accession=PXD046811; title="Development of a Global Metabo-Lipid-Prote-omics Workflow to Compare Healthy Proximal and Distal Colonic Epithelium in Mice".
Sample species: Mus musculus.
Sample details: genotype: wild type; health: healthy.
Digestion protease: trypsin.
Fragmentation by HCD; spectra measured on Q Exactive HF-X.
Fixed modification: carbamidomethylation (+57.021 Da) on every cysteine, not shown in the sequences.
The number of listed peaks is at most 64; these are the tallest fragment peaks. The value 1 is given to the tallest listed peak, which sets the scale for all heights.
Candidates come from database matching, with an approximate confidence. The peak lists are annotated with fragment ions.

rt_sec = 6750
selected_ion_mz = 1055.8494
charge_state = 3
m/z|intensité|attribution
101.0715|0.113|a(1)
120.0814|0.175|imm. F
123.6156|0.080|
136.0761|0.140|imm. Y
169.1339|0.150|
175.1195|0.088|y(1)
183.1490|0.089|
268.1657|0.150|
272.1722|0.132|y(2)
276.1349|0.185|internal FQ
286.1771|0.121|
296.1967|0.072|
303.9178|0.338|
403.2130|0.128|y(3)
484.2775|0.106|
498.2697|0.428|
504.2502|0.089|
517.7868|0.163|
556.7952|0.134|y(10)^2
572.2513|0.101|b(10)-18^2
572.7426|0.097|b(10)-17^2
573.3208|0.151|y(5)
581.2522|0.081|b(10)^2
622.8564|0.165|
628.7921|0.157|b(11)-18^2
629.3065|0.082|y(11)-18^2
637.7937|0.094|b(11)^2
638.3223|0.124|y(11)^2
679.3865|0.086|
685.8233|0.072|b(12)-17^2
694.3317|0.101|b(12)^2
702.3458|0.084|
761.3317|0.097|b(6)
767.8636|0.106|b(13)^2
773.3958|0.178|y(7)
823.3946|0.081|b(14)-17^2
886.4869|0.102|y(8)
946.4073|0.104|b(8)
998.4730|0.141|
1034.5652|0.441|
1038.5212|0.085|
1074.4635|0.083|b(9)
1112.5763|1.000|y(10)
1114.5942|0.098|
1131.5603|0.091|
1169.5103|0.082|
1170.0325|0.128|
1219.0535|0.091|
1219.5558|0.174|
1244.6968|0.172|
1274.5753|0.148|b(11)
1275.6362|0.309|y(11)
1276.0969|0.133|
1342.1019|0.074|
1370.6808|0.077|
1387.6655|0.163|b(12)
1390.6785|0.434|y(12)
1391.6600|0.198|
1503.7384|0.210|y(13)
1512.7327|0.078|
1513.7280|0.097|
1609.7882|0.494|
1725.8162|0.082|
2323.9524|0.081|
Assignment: QRDTEMGQQSLLFQIDYPEIAEGIMPR (high, 99%)
PTMs: none; Error: -0.2 ppm; Backbone bonds with an ion: 17 of 26; Source protein: Splicing factor 3A subunit 2 (Sf3a2, Q62203)